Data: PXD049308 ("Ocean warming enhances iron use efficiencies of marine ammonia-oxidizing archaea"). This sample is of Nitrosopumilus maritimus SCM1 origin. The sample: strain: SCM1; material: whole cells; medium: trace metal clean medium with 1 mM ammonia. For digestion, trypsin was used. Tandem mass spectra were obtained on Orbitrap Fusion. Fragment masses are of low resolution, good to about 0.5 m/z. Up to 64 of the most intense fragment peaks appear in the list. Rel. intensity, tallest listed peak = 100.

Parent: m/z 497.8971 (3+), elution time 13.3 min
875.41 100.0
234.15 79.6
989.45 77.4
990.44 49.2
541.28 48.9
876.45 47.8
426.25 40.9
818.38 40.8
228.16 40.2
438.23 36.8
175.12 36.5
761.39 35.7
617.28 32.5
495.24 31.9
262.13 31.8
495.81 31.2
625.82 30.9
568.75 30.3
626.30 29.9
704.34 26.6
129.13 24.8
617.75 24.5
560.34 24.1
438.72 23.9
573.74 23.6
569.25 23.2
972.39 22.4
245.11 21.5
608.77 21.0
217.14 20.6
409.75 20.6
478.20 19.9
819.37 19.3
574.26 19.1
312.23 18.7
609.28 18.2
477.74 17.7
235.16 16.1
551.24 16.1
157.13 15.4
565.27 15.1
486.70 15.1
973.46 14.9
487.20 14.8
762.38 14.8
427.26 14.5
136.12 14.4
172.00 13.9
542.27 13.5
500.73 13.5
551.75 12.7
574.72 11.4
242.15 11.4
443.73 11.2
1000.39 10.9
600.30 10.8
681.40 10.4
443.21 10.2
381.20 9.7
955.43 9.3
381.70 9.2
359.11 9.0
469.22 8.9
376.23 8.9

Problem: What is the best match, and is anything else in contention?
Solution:
1. GAINFNGGGYDNHR 0.99

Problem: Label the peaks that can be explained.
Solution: 175.12 (y1) | 312.23 (y2) | 426.25 (y3) | 541.28 (y4) | 704.34 (y5) | 761.39 (y6) | 381.20 (y6 2+) | 818.38 (y7) | 409.75 (y7 2+) | 875.41 (y8) | 438.23 (y8 2+) | 989.45 (y9) | 495.24 (y9 2+) | 568.75 (y10 2+) | 625.82 (y11 2+) | 129.13 (b2) | 242.15 (b3) | 617.28 (b6) | 972.39 (y9-NH3) | 600.30 (b6-NH3) | 136.12 (Y immonium) | 427.26 (y3 M+1) | 542.27 (y4 M+1) | 762.38 (y6 M+1) | 819.37 (y7 M+1) | 876.45 (y8 M+1) | 973.46 (y9-NH3 M+1) | 990.44 (y9 M+1)